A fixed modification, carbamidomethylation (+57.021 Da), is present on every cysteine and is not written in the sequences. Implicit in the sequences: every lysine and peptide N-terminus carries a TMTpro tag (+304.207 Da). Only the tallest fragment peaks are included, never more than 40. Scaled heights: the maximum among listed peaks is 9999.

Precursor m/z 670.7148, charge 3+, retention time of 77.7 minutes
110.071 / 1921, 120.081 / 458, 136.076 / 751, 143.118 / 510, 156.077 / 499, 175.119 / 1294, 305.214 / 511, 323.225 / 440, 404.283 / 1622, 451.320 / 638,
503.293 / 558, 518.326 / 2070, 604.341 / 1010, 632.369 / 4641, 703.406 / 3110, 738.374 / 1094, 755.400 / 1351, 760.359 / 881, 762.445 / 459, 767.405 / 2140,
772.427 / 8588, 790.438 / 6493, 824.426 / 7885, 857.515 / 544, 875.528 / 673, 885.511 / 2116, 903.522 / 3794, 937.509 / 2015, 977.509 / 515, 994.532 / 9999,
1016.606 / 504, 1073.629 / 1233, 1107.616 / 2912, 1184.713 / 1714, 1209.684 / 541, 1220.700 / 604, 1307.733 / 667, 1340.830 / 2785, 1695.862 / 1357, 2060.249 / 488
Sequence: VNNASLIGLGYTQSLR (confidence 99%)
Modifications: only the fixed ones; Formula: C82[13C]7H149N23[15N]2O27; Calculated mass: 2009.1230 Da; Error: -0.2 ppm; From protein: Non-selective voltage-gated ion channel VDAC3 (Vdac3, Q9R1Z0); Location: 237-252; Protein's organism: Rattus norvegicus; Stretches of unproven order: Q13-L15
Peak annotations: 136.076 [immonium Y], 175.119 [y1], 305.214 [tag ion], 404.283 [b1], 503.293 [y4], 518.326 [b2], 604.341 [y5], 632.369 [b3], 703.406 [b4], 762.445 [a5], 767.405 [y6], 772.427 [b5-H2O], 790.438 [b5], 824.426 [y7], 875.528 [a6], 885.511 [b6-H2O], 903.522 [b6], 937.509 [y8], 977.509 [y9-NH3], 994.532 [y9], 1016.606 [b7], 1073.629 [b8], 1107.616 [y10], 1220.700 [y11], 1307.733 [y12]

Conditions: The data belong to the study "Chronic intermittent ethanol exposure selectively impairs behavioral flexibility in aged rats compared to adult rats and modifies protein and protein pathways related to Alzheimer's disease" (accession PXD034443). Organism: Rattus norvegicus. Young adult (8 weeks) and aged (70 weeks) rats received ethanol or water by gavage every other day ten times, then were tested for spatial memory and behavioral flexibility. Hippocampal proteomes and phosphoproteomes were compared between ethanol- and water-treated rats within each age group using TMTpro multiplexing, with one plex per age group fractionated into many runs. Proteins were proteolysed with trypsin. The instrument used was Q Exactive HF.